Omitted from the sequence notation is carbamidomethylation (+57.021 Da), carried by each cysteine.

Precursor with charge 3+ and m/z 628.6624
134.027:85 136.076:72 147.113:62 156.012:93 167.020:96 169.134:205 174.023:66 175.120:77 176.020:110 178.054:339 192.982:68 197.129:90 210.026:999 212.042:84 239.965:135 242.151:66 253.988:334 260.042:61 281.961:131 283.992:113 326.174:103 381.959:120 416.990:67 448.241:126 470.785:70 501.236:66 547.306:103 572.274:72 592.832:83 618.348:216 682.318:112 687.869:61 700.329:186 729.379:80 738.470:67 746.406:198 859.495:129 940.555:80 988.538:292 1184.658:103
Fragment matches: 147.113 y1+; 326.174 internal PVE; 448.241 y4+; 501.236 b5+; 547.306 y5+; 572.274 b6+; 592.832 y11++; 618.348 y6+; 682.318 b7-H2O+; 700.329 b7+; 729.379 y7-NH3+; 746.406 y7+; 859.495 y8+; 988.538 y9+; 1184.658 y11+
Sequence: AATEQAQPVEIQAVTAEK - secure
Formula: C80H134N22O30 | Precursor mass error: +0.9 ppm | Share of listed intensity explained: 34% | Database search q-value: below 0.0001 | Observed mass: 1882.965 Da | Order not fixed by the main ion series: A1-Q5, P8-V9, T15-E17

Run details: Digestion enzyme: trypsin. MS used: Q Exactive.